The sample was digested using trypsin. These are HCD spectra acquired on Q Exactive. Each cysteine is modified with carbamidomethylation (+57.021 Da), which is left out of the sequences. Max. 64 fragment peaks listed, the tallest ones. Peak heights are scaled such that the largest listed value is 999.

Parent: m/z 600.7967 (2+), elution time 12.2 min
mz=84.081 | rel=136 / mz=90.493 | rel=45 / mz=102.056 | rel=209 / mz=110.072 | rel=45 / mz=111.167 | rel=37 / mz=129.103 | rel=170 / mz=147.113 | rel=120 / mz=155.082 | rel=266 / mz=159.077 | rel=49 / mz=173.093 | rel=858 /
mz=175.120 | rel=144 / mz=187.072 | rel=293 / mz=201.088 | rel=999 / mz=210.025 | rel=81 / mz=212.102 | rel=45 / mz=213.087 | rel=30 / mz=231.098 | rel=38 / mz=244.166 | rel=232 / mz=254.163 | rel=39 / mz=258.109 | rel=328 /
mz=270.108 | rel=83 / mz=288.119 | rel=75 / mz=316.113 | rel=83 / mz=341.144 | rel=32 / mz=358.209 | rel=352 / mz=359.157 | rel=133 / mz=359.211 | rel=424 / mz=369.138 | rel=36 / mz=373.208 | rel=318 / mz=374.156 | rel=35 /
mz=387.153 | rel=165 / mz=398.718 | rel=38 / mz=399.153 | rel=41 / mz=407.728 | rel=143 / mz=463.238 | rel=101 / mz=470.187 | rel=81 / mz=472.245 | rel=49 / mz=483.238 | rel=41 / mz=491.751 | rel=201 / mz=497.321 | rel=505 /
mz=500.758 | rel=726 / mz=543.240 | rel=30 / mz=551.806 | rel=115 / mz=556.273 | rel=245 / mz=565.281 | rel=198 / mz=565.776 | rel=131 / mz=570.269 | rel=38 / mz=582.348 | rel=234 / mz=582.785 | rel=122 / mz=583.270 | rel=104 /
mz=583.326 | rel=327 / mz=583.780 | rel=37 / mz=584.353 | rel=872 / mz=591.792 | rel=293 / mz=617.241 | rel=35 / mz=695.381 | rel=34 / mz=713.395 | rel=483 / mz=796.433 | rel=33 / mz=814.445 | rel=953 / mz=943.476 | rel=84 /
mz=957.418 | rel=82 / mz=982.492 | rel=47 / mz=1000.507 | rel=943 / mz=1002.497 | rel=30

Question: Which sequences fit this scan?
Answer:
- AEGETESPRPK (0.99)

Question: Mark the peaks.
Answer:
m/z 84.081: immonium K-NH3
m/z 102.056: immonium E
m/z 129.103: y1-H2O
m/z 147.113: y1
m/z 159.077: int. EG-CO
m/z 173.093: a2
m/z 187.072: int. EG
m/z 201.088: b2
m/z 213.087: int. ET-H2O
m/z 231.098: int. ET
m/z 244.166: y2
m/z 254.163: int. PR
m/z 258.109: b3
m/z 270.108: int. GET-H2O
m/z 288.119: int. GET
m/z 316.113: int. EGE
m/z 359.157: a4
m/z 369.138: b4-H2O
m/z 387.153: b4
m/z 398.718: y7-H2O++
m/z 407.728: y7++
m/z 463.238: y8-H2O++
m/z 470.187: b5-H2O
m/z 472.245: y8++
m/z 491.751: y9-H2O++
m/z 497.321: y4
m/z 500.758: y9++
m/z 556.273: y10-H2O++
m/z 565.281: y10++
m/z 584.353: y5
m/z 591.792: precursor-H2O++
m/z 617.241: b6
m/z 695.381: y6-H2O
m/z 713.395: y6
m/z 796.433: y7-H2O
m/z 814.445: y7
m/z 982.492: y9-H2O
m/z 1000.507: y9

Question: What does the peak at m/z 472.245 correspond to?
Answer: The identity of the m/z 472.245 peak is y8++: the last 8 residues (ETESPRPK), charge 2+.

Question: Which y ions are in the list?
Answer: y1, y2, y4, y5, y6, y7, y8, y9 and y10.

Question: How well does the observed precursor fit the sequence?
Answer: The error is +0.5 ppm, given a calculated m/z of 600.7964.